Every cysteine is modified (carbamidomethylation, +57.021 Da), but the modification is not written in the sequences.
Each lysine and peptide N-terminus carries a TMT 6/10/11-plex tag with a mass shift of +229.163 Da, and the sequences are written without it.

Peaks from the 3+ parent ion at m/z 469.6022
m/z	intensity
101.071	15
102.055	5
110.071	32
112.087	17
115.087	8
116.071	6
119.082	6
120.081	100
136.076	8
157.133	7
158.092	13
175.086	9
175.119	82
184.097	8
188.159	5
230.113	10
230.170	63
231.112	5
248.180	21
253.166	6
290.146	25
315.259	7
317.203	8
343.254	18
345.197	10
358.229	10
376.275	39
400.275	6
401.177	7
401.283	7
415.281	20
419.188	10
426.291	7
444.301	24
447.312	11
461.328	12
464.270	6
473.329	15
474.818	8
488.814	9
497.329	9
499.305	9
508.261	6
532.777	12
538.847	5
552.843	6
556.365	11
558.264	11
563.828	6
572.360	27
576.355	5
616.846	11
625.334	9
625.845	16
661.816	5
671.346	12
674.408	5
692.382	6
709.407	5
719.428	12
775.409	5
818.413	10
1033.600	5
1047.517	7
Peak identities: 175.119 [y1 +R], 290.146 [y2 +D], 419.188 [y3 +E], 532.777 [y8^2+], 343.254 [b1 +L], 444.301 [b2 +T], 572.360 [b3 +Q], 719.428 [b4 +F], 616.846 [b8^2+], 158.092 [y1-NH3], 401.177 [y3-H2O], 558.264 [y4-NH3], 671.346 [y5-NH3], 818.413 [y6-NH3], 1047.517 [y8-NH3], 426.291 [b2-H2O], 315.259 [a1], 230.113 [int. TQ], 101.071 [immonium Q], 102.055 [immonium E], 112.087 [immonium R-NH3], 120.081 [immonium F], 230.170 [intact tag]
Putative IDs:
1) LTQFLREDR | 99%
PTMs: only the fixed ones; Monoisotopic mass: 1405.7881 Da; Error: -2.3 ppm; Intensity explained: 56%; Backbone bonds with an ion: 7 of 8; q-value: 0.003; From protein: NEDD8 ultimate buster 1 (Nub1, P54729); Residues: 11-19; Species: Mus musculus; Neutral mass: 1405.785 Da

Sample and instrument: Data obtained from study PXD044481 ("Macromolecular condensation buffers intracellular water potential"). The sample material stems from Mus musculus. Protease for the digest: trypsin. MS instrument: Q Exactive | fragmentation: HCD.